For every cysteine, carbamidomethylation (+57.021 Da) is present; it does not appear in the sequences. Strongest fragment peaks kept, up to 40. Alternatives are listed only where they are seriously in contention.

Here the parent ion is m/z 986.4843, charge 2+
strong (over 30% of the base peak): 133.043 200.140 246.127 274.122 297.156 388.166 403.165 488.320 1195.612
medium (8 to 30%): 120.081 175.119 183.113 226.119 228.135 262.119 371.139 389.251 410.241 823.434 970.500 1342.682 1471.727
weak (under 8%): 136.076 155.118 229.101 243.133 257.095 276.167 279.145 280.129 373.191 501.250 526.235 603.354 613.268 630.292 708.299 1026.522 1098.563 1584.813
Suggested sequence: NLCLEFPQFGYDVLTR, very high
Modifications: only the fixed ones; Calculated mass: 1970.9560 Da; Share of listed intensity explained: 85%; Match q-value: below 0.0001; Protein match: BTB domain-containing protein (NCU08550, U9W5H2); Taxon: Neurospora crassa; Precursor neutral mass: 1970.954 Da; Stretches of unproven order: N1-L2, G10-D12
Ions assigned: y1 = 175.119, y2 = 276.167, y3 = 389.251, y4 = 488.320, y7 = 823.434, y8 = 970.500, y9 = 1098.563, y10 = 1195.612, y11 = 1342.682, y12 = 1471.727, y13 = 1584.813, b2 = 228.135, b3 = 388.166, b4 = 501.250, b5 = 630.292, b3-NH3 = 371.139, b5-NH3 = 613.268, a2 = 200.140, internal-PQ = 226.119, internal-LE = 243.133, internal-LC-CO = 246.127, internal-LC = 274.122, internal-FPQ = 373.191, internal-CLE = 403.165, internal-PQFGYD = 708.299, immonium F = 120.081, immonium C(cam) = 133.043, immonium Y = 136.076

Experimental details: Source organism: Neurospora crassa. Conditions of this sample: strain: FGSC 2489; genotype: wild type; medium: Vogel's salts, pre-grown on 2% sucrose; treatment: D-galacturonic acid + L-rhamnose; dose: 1 mM each; time: 2 minute. Proteins were proteolysed with trypsin. The instrument in this experiment was Q Exactive.